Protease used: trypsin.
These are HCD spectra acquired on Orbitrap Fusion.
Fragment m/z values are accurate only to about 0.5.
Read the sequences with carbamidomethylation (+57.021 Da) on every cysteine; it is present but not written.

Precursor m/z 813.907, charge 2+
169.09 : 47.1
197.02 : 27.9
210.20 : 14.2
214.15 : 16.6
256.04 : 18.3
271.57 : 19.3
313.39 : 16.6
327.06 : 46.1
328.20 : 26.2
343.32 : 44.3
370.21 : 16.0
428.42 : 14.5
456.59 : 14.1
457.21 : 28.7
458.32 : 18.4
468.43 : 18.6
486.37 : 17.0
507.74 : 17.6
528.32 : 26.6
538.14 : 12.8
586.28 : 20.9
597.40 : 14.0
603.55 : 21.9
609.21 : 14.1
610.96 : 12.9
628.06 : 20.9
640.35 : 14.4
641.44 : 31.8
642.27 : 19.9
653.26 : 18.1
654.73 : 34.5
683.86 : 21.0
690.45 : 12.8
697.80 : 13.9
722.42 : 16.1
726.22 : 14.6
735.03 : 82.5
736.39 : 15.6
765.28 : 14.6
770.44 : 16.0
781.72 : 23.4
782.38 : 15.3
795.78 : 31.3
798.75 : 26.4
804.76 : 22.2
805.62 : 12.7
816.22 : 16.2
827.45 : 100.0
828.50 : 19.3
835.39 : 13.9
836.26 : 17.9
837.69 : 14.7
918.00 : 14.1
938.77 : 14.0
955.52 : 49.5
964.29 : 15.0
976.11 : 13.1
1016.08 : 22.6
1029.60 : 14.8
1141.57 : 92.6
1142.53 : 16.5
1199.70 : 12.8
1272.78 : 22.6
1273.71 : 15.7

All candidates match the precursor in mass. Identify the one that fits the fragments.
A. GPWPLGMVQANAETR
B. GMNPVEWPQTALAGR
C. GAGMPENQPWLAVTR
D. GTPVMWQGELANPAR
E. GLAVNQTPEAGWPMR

The answer is D.

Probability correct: 99%
Marked peaks:
- 827.45: y(8)
- 1141.57: y(10)
- 735.03: y(13)^2
- 955.52: y(9)
- 343.32: y(3)
- 641.44: y(6)
- 457.21: y(4)
- 528.32: y(5)
- 1272.78: y(11)
- 828.50: y(8) 13C
- 256.04: b(3)
- 486.37: b(5)
- 1142.53: y(10) 13C
- 770.44: y(7)
- 1273.71: y(11) 13C
- 782.38: b(7)-H2O